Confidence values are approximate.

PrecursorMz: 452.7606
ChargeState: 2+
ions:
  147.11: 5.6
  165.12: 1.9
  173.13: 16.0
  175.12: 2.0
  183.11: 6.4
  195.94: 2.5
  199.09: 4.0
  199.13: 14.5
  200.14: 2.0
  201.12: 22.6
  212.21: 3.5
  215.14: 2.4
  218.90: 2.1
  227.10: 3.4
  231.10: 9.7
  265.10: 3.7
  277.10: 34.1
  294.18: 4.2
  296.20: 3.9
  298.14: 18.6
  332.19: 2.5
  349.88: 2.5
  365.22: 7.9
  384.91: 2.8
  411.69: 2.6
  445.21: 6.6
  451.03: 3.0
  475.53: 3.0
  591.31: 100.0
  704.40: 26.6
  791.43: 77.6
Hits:
1. ISLPEAFK, 0.99
PTMs: none
Precursor error: +0.1 ppm
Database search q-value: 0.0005
Taxon: Mus musculus
Observed mass: 903.507 Da
Order not fixed by the main ion series: P4-E5
Annotated peaks:
y5+	591.31
y7+	791.43
y6+	704.40
b2+	201.12
int PEA	298.14
a2+	173.13
y3+	365.22
int PEAF	445.21
b2-H2O+	183.11
y1+	147.11
y2+	294.18
b3-H2O+	296.20
int PE	227.10

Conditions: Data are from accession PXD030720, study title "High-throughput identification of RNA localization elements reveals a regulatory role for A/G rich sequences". The sample was obtained from Mus musculus. Recorded for this sample: material: RNA pull-down eluate from differentiated neuronal cell lysate; extract: desthiobiotinylated RNA affinity purification. Digested with trypsin. Acquired on Q Exactive HF. These are deconvoluted peaks, so an ion of higher charge, the precursor included, can appear at its 1+ m/z.